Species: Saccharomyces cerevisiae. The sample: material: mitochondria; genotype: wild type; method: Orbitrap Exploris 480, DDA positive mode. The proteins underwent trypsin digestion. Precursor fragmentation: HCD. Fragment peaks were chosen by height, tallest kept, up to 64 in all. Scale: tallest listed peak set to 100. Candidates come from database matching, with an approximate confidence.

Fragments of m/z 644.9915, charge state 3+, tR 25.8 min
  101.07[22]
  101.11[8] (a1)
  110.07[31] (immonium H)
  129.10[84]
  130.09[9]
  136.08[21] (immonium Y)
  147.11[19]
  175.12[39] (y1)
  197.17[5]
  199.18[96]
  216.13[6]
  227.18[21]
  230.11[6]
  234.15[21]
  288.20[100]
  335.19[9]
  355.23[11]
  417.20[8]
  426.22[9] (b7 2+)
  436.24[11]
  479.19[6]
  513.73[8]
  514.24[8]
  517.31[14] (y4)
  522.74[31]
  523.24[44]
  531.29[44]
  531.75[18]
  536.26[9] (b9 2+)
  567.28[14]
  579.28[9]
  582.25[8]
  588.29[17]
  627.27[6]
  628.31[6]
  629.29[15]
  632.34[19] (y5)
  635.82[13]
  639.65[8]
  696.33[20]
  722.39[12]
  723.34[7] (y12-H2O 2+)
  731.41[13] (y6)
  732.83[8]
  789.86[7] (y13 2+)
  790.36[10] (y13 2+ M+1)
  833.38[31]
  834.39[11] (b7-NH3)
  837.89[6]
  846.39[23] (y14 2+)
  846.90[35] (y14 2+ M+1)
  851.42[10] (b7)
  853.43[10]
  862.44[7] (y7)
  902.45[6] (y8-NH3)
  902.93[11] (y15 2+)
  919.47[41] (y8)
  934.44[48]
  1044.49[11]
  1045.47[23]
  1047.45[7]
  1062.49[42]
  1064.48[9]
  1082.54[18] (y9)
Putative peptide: KILDEDHYGMVDVKDR (0.99)
PTMs: none; Formula: C83H133N23O28S; Calculated mass: 1931.9411 Da; Precursor error: +6.0 ppm; Share of listed intensity explained: 28%; Cleavages seen: 10 of 15; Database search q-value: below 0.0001; Organism: Saccharomyces cerevisiae; Stretches of unproven order: D4-H7, V13-D15